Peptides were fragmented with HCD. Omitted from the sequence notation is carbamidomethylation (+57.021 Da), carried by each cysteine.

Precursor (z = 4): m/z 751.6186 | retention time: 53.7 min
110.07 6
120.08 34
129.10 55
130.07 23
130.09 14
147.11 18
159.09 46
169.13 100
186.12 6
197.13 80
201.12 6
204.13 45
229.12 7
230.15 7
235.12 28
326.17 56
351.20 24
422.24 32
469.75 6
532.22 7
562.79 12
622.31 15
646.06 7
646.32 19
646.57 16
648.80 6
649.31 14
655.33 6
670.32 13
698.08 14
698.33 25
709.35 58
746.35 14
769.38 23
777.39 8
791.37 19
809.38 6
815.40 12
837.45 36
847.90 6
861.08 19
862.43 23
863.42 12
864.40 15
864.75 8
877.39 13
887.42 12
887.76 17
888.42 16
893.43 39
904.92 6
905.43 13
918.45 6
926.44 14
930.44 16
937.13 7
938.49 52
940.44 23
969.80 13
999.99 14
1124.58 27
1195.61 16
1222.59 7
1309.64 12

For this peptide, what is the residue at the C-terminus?
K, lysine.

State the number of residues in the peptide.
Peptide length = 26 residues.

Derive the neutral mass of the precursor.
Neutral mass = 4 × (m/z − 1.00728) = 3002.445 Da.

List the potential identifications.
PVEPHGEMKFQWDLNAWTKSAEAFGK
Probability correct: 0.99

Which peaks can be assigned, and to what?
H immonium (110.07) | F immonium (120.08) | y1-H2O (129.10) | y1-NH3 (130.09) | y1 (147.11) | W immonium (159.09) | a2 (169.13) | y2-H2O (186.12) | b2 (197.13) | VE-CO internal (201.12) | y2 (204.13) | VE internal (229.12) | TK internal (230.15) | PH internal (235.12) | b3 (326.17) | y3 (351.20) | y4 (422.24) | y9²⁺ (469.75) | y10²⁺ (562.79) | y6 (622.31) | y12-H2O²⁺ (646.32) | y12²⁺ (655.33) | y23⁴⁺ (670.32) | y7 (709.35) | b7 (746.35) | y14²⁺ (769.38) | b13²⁺ (791.37) | y21³⁺ (815.40) | y8 (837.45) | b14²⁺ (847.90) | y22³⁺ (861.08) | y15²⁺ (862.43) | b8 (877.39) | y23³⁺ (893.43) | b15²⁺ (904.92) | b15²⁺ isotope (905.43) | y16²⁺ (926.44) | y9 (938.49) | b16²⁺ (940.44) | y17²⁺ (999.99) | y10 (1124.58) | y11 (1195.61) | y21²⁺ (1222.59) | y12 (1309.64)